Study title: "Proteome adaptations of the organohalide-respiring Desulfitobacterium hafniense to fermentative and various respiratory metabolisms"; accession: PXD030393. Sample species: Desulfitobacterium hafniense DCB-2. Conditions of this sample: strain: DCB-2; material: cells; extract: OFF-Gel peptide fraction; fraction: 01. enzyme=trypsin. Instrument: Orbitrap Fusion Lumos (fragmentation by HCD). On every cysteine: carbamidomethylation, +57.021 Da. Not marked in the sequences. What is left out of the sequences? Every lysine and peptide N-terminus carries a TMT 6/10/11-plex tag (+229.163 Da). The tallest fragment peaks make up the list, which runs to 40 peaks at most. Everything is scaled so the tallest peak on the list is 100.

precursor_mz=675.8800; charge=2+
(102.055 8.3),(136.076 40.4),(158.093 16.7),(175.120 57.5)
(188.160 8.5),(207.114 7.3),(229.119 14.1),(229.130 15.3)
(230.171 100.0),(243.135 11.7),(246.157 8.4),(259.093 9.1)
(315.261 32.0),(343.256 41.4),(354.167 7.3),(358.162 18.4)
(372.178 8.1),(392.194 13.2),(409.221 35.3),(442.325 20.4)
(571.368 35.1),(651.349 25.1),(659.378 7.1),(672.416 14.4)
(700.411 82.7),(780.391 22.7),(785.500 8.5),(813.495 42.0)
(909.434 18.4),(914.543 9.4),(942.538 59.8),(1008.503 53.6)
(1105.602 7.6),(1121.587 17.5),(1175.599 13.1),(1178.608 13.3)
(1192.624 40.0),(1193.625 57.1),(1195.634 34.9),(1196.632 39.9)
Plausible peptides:
* IVEELEYAR - 99%
Mass error: +4.5 ppm | Source protein: Putative pyruvate, phosphate dikinase regulatory protein (Dhaf_4252, B8FUI8) | Location: 229-237 | Organism: Desulfitobacterium hafniense | Observed mass: 1349.745 Da | Order not fixed by the main ion series: none
Explained peaks: y1 (175.120) | y2 (246.157) | y3 (409.221) | y5 (651.349) | y6 (780.391) | y7 (909.434) | y8 (1008.503) | b1 (343.256) | b2 (442.325) | b3 (571.368) | b4 (700.411) | b5 (813.495) | b6 (942.538) | b7 (1105.602) | y1-NH3 (158.093) | y2-NH3 (229.130) | y3-NH3 (392.194) | a1 (315.261) | a4 (672.416) | a5 (785.500) | a6 (914.543) | internal VE (229.119) | internal EL (243.135) | internal EE (259.093) | internal EEL-H2O (354.167) | internal VEE (358.162) | internal EEL (372.178) | immonium E (102.055) | immonium Y (136.076) | tag ion (230.171)